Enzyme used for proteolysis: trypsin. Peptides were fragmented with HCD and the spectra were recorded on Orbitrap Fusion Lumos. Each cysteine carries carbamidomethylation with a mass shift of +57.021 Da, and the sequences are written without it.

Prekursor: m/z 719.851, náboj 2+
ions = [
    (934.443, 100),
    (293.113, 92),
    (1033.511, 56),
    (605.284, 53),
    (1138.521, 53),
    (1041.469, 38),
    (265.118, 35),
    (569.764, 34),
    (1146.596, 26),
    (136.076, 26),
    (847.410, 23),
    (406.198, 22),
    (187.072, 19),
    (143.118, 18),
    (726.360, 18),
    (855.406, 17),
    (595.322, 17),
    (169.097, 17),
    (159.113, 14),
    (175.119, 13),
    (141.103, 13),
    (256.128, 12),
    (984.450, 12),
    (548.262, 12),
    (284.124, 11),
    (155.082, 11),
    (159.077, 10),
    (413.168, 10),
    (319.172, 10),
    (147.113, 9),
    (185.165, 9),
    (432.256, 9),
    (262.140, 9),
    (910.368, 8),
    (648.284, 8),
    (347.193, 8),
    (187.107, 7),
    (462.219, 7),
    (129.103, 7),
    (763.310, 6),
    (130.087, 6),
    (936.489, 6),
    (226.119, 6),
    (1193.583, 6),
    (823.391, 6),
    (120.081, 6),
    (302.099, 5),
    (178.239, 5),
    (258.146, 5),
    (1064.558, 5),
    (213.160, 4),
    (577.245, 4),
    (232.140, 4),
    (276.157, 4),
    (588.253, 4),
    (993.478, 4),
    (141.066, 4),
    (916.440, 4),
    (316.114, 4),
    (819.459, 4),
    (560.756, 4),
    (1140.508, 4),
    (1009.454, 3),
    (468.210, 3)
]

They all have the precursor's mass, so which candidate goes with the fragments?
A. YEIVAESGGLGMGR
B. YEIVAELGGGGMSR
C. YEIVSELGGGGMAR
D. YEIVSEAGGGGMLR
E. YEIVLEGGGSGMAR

YEIVSELGGGGMAR (C). The counts of b and y ions that match are 7 for A, 6 for B, 9 for C, 7 for D and 6 for E.

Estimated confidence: 0.99
Annotated peaks:
175.119 y1
548.262 y6
605.284 y7
847.410 y9
934.443 y10
1033.511 y11
1146.596 y12
293.113 b2
406.198 b3
588.253 y7-17
916.440 y10-18
265.118 a2
159.113 int. VS-28
169.097 int. VS-18
185.165 int. IV-28
187.107 int. VS
213.160 int. IV
136.076 Imm-Y
Likely co-fragmented peptide: GELPGEEMYLSGR, charge 2, m/z 719.34; its peaks: b2 187.072, y2 232.140, y3 319.172, y4 432.256, y5 595.322, y6 726.360, y7 855.406, y8 984.450, y9 1041.469, y10 1138.521